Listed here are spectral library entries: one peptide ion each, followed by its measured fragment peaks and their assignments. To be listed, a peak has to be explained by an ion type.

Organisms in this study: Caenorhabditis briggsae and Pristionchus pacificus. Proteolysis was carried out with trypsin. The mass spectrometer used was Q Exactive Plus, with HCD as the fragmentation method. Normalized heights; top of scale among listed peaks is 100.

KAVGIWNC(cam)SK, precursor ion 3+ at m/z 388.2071
mass = 84.081, rel_int = 53.76, ann = K-NH3 immonium
mass = 86.097, rel_int = 100.00, ann = L/I immonium
mass = 87.056, rel_int = 8.05, ann = N immonium
mass = 129.102, rel_int = 75.79, ann = y1-H2O
mass = 130.087, rel_int = 5.05, ann = y1-NH3
mass = 141.102, rel_int = 6.35, ann = b3-H2O^2+
mass = 147.113, rel_int = 13.85, ann = y1
mass = 159.092, rel_int = 82.93, ann = W immonium
mass = 200.139, rel_int = 4.03, ann = b2
mass = 234.145, rel_int = 8.30, ann = y2
mass = 299.209, rel_int = 4.94, ann = b3
mass = 339.139, rel_int = 25.66, ann = y5-NH3^2+
mass = 347.653, rel_int = 3.87, ann = y5^2+
mass = 356.229, rel_int = 27.93, ann = b4
mass = 394.176, rel_int = 12.21, ann = y3
mass = 441.318, rel_int = 9.36, ann = a5
mass = 469.314, rel_int = 31.96, ann = b5
mass = 491.192, rel_int = 5.95, ann = y4-NH3
mass = 508.219, rel_int = 35.75, ann = y4
mass = 677.272, rel_int = 3.46, ann = y5-NH3
mass = 694.299, rel_int = 17.94, ann = y5
Reliability: 0.99

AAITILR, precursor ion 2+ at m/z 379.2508
mass = 86.097, rel_int = 100.00, ann = L/I immonium
mass = 115.087, rel_int = 26.46, ann = a2
mass = 143.082, rel_int = 18.81, ann = b2
mass = 157.134, rel_int = 5.99, ann = internal AI-CO
mass = 175.119, rel_int = 7.26, ann = y1
mass = 185.129, rel_int = 2.86, ann = internal AI
mass = 187.145, rel_int = 5.87, ann = internal IT-CO
mass = 197.129, rel_int = 1.62, ann = internal IT-H2O
mass = 215.139, rel_int = 6.74, ann = internal IT
mass = 256.166, rel_int = 1.97, ann = b3
mass = 271.177, rel_int = 2.10, ann = y2-NH3
mass = 288.203, rel_int = 3.84, ann = y2
mass = 299.207, rel_int = 2.89, ann = y5-H2O^2+
mass = 308.214, rel_int = 4.28, ann = y5^2+
mass = 334.727, rel_int = 2.53, ann = y6-H2O^2+
mass = 357.213, rel_int = 1.51, ann = b4
mass = 401.288, rel_int = 11.42, ann = y3
mass = 502.335, rel_int = 41.19, ann = y4
mass = 615.419, rel_int = 19.64, ann = y5
mass = 686.455, rel_int = 2.29, ann = y6
Reliability: 0.99

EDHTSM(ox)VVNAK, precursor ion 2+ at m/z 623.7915
mass = 110.072, rel_int = 24.16, ann = H immonium
mass = 129.102, rel_int = 19.46, ann = y1-H2O
mass = 130.086, rel_int = 4.49, ann = y1-NH3
mass = 147.113, rel_int = 17.47, ann = y1
mass = 200.139, rel_int = 2.85, ann = y2-H2O
mass = 218.150, rel_int = 18.25, ann = y2
mass = 239.115, rel_int = 3.43, ann = internal HT
mass = 315.166, rel_int = 10.05, ann = y3-NH3
mass = 332.193, rel_int = 21.31, ann = y3
mass = 364.125, rel_int = 8.21, ann = b3-H2O
mass = 382.136, rel_int = 16.45, ann = b3
mass = 408.663, rel_int = 3.58, ann = b7^2+
mass = 431.259, rel_int = 10.96, ann = y4
mass = 465.172, rel_int = 5.49, ann = b4-H2O
mass = 469.756, rel_int = 9.88, ann = y9-CH4SO^2+
mass = 483.183, rel_int = 6.89, ann = b4
mass = 492.753, rel_int = 10.69, ann = y9-H2O^2+
mass = 493.248, rel_int = 8.75, ann = y9-NH3^2+
mass = 501.756, rel_int = 39.33, ann = y9^2+
mass = 527.272, rel_int = 2.86, ann = y10-CH4SO^2+
mass = 530.332, rel_int = 3.56, ann = y5
mass = 550.268, rel_int = 6.91, ann = y10-H2O^2+
mass = 552.204, rel_int = 3.13, ann = b5-H2O
mass = 559.267, rel_int = 7.74, ann = y10^2+
mass = 591.792, rel_int = 33.73, ann = parent-CH4SO^2+
mass = 614.785, rel_int = 100.00, ann = parent-H2O^2+
mass = 677.364, rel_int = 4.18, ann = y6
mass = 699.243, rel_int = 3.42, ann = b6-H2O
mass = 700.398, rel_int = 8.05, ann = y7-CH4SO
mass = 717.247, rel_int = 4.49, ann = b6
mass = 752.321, rel_int = 3.12, ann = b7-CH4SO
mass = 764.395, rel_int = 16.24, ann = y7
mass = 798.306, rel_int = 4.00, ann = b7-H2O
mass = 816.321, rel_int = 6.27, ann = b7
mass = 865.448, rel_int = 18.42, ann = y8
mass = 887.393, rel_int = 4.52, ann = a8
mass = 897.374, rel_int = 5.04, ann = b8-H2O
mass = 915.386, rel_int = 5.91, ann = b8
mass = 1002.502, rel_int = 2.90, ann = y9
mass = 1029.418, rel_int = 4.50, ann = b9
Reliability: 0.99